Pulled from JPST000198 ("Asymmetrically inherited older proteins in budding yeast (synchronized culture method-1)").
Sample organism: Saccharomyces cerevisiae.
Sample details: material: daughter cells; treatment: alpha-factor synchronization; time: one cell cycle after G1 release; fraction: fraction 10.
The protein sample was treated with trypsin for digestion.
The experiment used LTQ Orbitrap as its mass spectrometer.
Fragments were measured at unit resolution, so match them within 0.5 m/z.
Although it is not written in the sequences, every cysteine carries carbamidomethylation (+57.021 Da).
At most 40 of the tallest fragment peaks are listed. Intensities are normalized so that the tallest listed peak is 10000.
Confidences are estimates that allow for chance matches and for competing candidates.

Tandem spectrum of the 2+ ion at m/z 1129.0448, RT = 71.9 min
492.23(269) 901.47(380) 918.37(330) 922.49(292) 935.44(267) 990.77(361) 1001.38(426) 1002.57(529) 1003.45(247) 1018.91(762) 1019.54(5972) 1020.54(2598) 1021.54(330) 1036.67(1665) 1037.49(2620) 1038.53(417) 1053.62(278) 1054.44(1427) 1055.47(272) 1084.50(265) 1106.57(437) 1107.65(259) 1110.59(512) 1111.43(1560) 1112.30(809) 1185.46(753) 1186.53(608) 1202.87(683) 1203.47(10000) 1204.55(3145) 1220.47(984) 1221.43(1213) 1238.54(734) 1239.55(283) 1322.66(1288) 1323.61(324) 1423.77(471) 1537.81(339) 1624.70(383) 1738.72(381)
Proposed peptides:
1. YNIQNSNTLPSPPGFEGNSSK(+6)	fairly high, 90%
Theoretical neutral mass: 2256.0754 Da
Bond coverage: 5 of 20
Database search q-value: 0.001
Protein's organism: Saccharomyces cerevisiae
What each peak is:
918.37  b8-NH3
935.44  b8
1322.66  y13
1323.61  y13+i
1423.77  y14
1537.81  y15
1624.70  y16
1738.72  y17